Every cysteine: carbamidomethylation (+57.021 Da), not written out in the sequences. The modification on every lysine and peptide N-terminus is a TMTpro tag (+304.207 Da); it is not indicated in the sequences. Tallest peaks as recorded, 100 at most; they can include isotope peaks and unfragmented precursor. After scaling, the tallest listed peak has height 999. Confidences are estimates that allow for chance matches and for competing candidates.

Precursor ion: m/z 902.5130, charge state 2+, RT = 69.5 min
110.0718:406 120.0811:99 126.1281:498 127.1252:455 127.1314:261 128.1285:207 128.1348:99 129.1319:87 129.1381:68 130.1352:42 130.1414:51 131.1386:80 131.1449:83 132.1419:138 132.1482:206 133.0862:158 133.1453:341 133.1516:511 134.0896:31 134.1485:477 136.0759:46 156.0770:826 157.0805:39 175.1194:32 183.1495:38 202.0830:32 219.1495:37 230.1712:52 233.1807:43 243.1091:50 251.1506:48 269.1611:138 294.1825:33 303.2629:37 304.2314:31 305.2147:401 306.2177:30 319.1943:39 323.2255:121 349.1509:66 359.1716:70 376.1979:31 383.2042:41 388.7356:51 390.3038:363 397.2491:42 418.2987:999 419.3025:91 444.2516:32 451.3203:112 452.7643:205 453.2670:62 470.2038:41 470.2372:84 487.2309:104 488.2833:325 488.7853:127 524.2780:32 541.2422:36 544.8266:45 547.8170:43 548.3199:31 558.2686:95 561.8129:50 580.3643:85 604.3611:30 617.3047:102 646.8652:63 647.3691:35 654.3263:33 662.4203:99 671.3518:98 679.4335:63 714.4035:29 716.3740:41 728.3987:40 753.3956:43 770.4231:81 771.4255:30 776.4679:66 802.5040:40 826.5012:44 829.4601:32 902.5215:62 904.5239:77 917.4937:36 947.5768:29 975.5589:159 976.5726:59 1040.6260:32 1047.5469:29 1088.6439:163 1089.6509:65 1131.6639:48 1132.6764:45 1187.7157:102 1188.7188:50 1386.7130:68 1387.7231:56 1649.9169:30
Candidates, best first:
#1 IPFNQALVFSNLH [99%]
Modified residues: only the fixed ones; Molecular formula: C79[13C]7H131N19[15N]2O21; From protein: Probable ATP-dependent RNA helicase DDX20 (DDX20, Q9UHI6); Protein positions: 307-319; Organism: Homo sapiens; Precursor neutral mass: 1803.011 Da; Cleavage: one end was not made by the enzyme; Residues the ladder does not order: P2-F3
Peak assignments:
156.0770 → y(1)
269.1611 → y(2)
383.2042 → y(3)
470.2372 → y(4)
617.3047 → y(5)
716.3740 → y(6)
829.4601 → y(7)
1386.7130 → y(12)
418.2987 → b(1)
662.4203 → b(3)
776.4679 → b(4)
904.5239 → b(5)
975.5589 → b(6)
1088.6439 → b(7)
1187.7157 → b(8)
251.1506 → y(2)-H2O
390.3038 → a(1)
202.0830 → int. SN
243.1091 → int. NQ
349.1509 → int. FSN
359.1716 → int. PFN
487.2309 → int. PFNQ
558.2686 → int. PFNQA
671.3518 → int. PFNQAL
110.0718 → imm(H)
120.0811 → imm(F)
305.2147 → whole tag
126.1281 → reporter ion
127.1252 → reporter ion
127.1314 → reporter ion
128.1285 → reporter ion
128.1348 → reporter ion
129.1319 → reporter ion
129.1381 → reporter ion
130.1352 → reporter ion
130.1414 → reporter ion
131.1386 → reporter ion
131.1449 → reporter ion
132.1419 → reporter ion
132.1482 → reporter ion
133.1453 → reporter ion
133.1516 → reporter ion
134.1485 → reporter ion
157.0805 → y(1) 13C
306.2177 → whole tag 13C
419.3025 → b(1) 13C
1089.6509 → b(7) 13C
1188.7188 → b(8) 13C
1387.7231 → y(12) 13C

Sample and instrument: The sample comes from Homo sapiens. Recorded for this sample: material: cells; health: childhood B cell precursor acute lymphoblastic leukemia; extract: soluble protein after heat treatment; fraction: 55. Digestion protease: trypsin. Instrument: Q Exactive HF (fragmentation by HCD).